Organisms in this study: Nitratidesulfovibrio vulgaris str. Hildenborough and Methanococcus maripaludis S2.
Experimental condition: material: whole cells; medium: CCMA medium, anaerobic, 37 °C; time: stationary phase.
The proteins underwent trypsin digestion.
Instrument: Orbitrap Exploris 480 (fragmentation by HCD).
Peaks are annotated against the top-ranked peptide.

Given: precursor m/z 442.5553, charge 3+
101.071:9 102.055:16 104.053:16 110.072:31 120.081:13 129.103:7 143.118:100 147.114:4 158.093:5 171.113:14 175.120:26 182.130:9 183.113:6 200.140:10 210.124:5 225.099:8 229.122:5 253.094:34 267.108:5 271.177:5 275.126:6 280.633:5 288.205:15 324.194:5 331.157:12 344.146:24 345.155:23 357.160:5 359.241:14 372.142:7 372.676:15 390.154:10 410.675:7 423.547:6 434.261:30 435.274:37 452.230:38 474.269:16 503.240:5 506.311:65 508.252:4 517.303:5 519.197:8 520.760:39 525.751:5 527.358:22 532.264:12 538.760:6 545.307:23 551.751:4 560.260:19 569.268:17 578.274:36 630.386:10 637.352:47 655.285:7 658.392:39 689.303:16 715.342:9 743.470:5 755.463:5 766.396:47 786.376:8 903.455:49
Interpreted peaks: 175.120 y1 | 288.205 y2 | 435.274 y3 | 506.311 y4 | 637.352 y5 | 766.396 y6 | 903.455 y7 | 452.230 y7 2+ | 520.760 y8 2+ | 578.274 y9 2+ | 423.547 y10 3+ | 171.113 b2 | 560.260 b5 | 280.633 b5 2+ | 689.303 b6 | 345.155 b6 2+ | 410.675 b7 2+ | 158.093 y1-NH3 | 271.177 y2-NH3 | 569.268 y9-H2O 2+ | 143.118 a2 | 532.264 a5 | 225.099 internal DH-CO | 253.094 internal DH | 267.108 internal HE | 275.126 internal HH | 390.154 internal DHH | 503.240 internal LDHH | 519.197 internal DHHE | 102.055 Imm-E | 104.053 Imm-M | 110.072 Imm-H | 120.081 Imm-F
Ranked matches: {"GLDHHEMAFLR": "99%"}
Modifications: none | Chemical formula: C58H88N18O16S | Calculated monoisotopic mass: 1324.6346 Da | Precursor mass error: +7.1 ppm | Explained intensity: 70% | Cleavages seen: 10 of 10 | Source protein: Response regulator (DVU_1181, Q72CV2) | Location: 232-242 | Species: Nitratidesulfovibrio vulgaris | Observed mass: 1324.644 Da
Likely co-fragmented peptide: QVLADLAR (2+, m/z 443.26): 359.241 y3 | 474.269 y4 | 545.307 y5 | 658.392 y6